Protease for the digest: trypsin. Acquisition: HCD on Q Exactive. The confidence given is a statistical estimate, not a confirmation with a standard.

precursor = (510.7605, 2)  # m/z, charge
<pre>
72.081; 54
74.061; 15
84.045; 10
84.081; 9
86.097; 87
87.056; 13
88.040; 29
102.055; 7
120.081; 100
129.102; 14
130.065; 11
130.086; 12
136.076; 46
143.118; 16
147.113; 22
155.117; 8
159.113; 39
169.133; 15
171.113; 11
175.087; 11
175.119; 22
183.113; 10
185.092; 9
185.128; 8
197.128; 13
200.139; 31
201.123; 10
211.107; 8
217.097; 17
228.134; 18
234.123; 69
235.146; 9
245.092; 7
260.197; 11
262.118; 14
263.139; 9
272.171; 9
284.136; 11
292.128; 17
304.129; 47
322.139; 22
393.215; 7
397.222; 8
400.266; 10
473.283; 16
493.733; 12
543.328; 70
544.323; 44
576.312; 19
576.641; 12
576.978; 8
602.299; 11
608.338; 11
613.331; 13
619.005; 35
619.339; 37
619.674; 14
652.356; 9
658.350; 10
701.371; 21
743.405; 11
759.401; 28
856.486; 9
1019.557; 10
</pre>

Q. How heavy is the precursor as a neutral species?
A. 1019.506 Da, the result of (m/z minus 1.00728) times 2.

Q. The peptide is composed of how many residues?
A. The peptide has 8 residues.

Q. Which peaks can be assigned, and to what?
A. y1 +K at 147.113, y2 +I at 260.197, y4 +PW at 543.328, y4(2+) at 272.171, y5 +D at 658.350, y6 +T at 759.401, b2 +NF at 262.118, y1-H2O at 129.102, y1-NH3 at 130.086, b2-NH3 at 245.092, a1 at 87.056, a2 at 234.123, PWI internal at 397.222, imm T at 74.061, imm K-NH3 at 84.081, imm L/I at 86.097, imm D at 88.040, imm F at 120.081

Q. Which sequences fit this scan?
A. NFTDPWIK
Confidence in the match: 0.98
Other possibilities: none

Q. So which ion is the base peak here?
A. You are looking at imm F at m/z 120.081, which corresponds to the immonium ion of phenylalanine.